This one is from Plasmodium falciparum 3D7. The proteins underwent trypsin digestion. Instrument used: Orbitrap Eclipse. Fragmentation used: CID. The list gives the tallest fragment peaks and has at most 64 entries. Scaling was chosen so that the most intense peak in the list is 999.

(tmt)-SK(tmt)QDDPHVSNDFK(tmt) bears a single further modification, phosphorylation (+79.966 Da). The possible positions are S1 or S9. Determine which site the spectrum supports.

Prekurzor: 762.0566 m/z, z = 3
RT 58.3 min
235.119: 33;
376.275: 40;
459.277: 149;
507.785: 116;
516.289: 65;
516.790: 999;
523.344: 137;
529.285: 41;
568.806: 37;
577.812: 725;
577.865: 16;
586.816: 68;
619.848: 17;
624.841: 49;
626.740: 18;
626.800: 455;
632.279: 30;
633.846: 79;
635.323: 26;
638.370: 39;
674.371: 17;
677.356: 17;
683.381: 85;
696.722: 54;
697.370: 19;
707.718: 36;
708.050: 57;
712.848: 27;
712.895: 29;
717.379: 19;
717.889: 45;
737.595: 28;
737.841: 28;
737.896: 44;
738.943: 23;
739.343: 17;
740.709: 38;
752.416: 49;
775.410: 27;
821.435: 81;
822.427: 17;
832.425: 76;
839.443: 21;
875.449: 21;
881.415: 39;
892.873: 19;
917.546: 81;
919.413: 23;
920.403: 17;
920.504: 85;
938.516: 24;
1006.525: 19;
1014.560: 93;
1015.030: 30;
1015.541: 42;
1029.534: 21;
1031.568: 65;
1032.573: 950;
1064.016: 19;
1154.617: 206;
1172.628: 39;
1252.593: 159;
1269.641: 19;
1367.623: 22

b5(2+) at 516.790, y8(2+) at 626.800 and b5 at 1032.573: consistent with S9, not with S1. The modification resides on S9; written in full, (tmt)-SK(tmt)QDDPHVS(ph)NDFK(tmt).

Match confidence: 99%
Marked peaks: b5(2+) = 516.790, b5 = 1032.573, y8-H3PO4(2+) = 577.812, y8(2+) = 626.800, y8-H3PO4 = 1154.617, y8 = 1252.593, b4(2+) = 459.277, y2 = 523.344, b5-H2O(2+) = 507.785, b5-H2O = 1014.560, y6-H3PO4 = 920.504, b8(2+) = 683.381, y5-H3PO4 = 821.435, b4 = 917.546, b7(2+) = 633.846, b11-H3PO4(2+) = 832.425, b7-H2O(2+) = 624.841, y4 = 752.416, b9-H3PO4(2+) = 717.889, b5-NH3 = 1015.541, y7-H3PO4(2+) = 529.285, y1 = 376.275, y3 = 638.370, b11(2+) = 881.415, int PH = 235.119, y9-H3PO4(2+) = 635.323, y5 = 919.413, y9 = 1367.623, y9-H3PO4 = 1269.641, b8-H2O(2+) = 674.371